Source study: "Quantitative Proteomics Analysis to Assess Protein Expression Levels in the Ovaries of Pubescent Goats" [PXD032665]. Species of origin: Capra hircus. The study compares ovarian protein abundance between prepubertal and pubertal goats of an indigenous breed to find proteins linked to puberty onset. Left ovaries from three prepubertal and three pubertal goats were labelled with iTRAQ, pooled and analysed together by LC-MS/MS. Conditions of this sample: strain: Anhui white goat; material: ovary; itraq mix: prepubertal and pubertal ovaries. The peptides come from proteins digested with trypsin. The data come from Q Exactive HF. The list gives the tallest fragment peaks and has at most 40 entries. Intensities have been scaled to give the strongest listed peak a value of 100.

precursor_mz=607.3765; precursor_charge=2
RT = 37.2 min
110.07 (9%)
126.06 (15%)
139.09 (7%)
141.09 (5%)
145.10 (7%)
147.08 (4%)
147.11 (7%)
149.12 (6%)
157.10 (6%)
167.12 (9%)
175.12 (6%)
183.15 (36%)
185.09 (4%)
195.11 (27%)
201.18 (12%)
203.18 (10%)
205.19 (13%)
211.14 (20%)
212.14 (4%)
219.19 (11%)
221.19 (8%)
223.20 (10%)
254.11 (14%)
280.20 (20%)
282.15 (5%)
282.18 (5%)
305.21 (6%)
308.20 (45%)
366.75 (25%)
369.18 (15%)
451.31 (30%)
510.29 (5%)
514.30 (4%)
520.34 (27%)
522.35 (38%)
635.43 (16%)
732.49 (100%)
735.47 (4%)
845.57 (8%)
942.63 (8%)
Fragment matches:
ion	m/z
a2	147.08
internal SP-CO	157.10
internal PP-CO	167.12
internal PI-CO	183.15
internal SP	185.09
internal PP	195.11
internal PI	211.14
b3-H2O	254.11
internal SPP	282.15
internal PLA	282.18
intact tag	305.21
internal PPI	308.20
y4++	366.75
b4	369.18
y1	451.31
y7++	520.34
y2	522.35
y3	635.43
y4	732.49
y5	845.57
y6	942.63
Hits:
* SSPPIPLAK[iTRAQ8plex] (near certain)
Mods: an iTRAQ 8-plex tag on K9
Chemical formula: C49[13C]7H96N13[15N]O15
Bond coverage: 7 of 8
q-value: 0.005
Observed mass: 1212.738 Da
Residues the ladder does not order: none